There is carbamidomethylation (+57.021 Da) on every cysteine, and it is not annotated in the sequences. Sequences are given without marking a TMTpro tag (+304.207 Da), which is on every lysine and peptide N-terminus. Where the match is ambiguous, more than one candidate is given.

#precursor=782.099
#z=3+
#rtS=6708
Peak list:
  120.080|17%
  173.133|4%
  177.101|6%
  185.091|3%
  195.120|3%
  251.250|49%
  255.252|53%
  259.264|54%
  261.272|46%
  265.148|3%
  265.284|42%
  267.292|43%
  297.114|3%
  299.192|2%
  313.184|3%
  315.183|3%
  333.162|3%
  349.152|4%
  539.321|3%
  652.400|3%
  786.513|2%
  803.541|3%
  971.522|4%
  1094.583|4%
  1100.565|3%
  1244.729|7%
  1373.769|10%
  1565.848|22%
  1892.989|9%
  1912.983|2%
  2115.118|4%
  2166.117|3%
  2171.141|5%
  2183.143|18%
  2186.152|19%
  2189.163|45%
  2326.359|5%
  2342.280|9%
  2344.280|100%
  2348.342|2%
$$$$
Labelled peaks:
803.541  y4
1244.729  y8
1373.769  y9 +E
1892.989  y14
539.321  b2 +FS
652.400  b3 +L
971.522  b6 +GFD
1100.565  b7 +E
786.513  y4-17
2344.280  precursor
120.080  imm(F)
Proposed sequence: FSLGFDEPSEQPVRK (confidence 0.80); or something else (confidence 0.20)
Measured neutral mass: 2343.275 Da

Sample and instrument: The sample was obtained from Cricetulus griseus. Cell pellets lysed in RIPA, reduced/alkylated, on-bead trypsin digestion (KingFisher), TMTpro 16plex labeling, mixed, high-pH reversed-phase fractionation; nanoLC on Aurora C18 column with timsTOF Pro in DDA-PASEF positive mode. Recorded for this sample: run type: fraction series; strain: CHO-K1 GS; material: cells; extract: tryptic peptides, high pH reversed-phase fraction; fraction: fraction 3. Proteins were digested with trypsin. Instrument of acquisition: timsTOF Pro.